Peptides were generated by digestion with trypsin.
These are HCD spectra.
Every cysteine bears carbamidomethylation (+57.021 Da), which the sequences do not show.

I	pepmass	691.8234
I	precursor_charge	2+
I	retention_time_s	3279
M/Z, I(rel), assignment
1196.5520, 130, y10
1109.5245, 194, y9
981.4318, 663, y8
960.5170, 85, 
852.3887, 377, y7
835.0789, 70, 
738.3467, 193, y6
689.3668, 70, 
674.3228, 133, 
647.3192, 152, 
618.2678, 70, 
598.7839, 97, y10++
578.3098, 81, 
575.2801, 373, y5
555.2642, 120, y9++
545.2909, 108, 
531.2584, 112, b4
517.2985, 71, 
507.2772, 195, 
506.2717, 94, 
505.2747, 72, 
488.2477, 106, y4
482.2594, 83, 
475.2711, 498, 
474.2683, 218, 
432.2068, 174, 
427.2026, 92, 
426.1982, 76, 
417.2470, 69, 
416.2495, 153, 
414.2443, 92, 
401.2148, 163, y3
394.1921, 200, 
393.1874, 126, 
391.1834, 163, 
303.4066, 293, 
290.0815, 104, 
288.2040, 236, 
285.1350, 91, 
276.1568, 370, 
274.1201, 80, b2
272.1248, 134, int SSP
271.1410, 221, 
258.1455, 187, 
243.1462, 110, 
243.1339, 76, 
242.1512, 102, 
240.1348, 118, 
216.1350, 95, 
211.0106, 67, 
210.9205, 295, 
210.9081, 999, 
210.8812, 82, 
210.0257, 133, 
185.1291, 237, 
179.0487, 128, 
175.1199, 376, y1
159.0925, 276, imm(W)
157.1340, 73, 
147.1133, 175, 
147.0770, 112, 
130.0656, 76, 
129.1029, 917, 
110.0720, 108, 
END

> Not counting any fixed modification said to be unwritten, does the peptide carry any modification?
No, none.

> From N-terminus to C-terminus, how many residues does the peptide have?
It contains 11 residues.

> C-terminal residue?
Arginine, R.

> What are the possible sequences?
WSKENYSSPER
Confidence in the match: 0.99

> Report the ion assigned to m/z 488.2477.
m/z 488.2477 represents y4, namely the last 4 residues (SPER), charge 1+.